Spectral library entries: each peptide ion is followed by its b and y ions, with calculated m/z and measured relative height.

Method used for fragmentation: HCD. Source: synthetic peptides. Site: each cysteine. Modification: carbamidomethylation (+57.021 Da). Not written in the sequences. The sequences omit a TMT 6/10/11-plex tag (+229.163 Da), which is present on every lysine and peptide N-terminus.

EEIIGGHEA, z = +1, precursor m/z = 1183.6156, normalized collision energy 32
356.156(13) [y3]
359.213(17) [b1]
470.199(14) [y5]
488.255(79) [b2]
583.283(12) [y6]
601.339(100) [b3]
696.367(10) [y7]
714.424(87) [b4]
771.445(40) [b5]
825.410(11) [y8]
828.466(48) [b6]
965.525(37) [b7]
1094.568(33) [b8]

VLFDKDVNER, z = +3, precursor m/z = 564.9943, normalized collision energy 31
175.119(28) [y1]
304.162(1) [y2]
329.239(10) [b1]
442.323(7) [b2]
495.283(54) [y6++]
517.273(41) [y4]
531.342(8) [b5++]
552.796(4) [y7++]
588.855(100) [b6++]
626.330(9) [y8++]
632.300(1) [y5]
638.389(21) [b7++]
682.872(30) [y9++]
695.411(18) [b8++]
704.418(24) [b4]
759.932(51) [b9++]

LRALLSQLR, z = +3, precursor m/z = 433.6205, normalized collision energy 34
175.119(89) [y1]
250.181(50) [b2++]
285.700(11) [b3++]
288.203(11) [y2]
342.242(11) [b4++]
343.254(6) [b1]
398.784(17) [b5++]
416.262(17) [y3]
442.300(39) [b6++]
503.294(89) [y4]
506.329(100) [b7++]
562.871(28) [b8++]
616.378(33) [y5]
729.462(6) [y6]
800.499(11) [y7]
1011.651(6) [b7]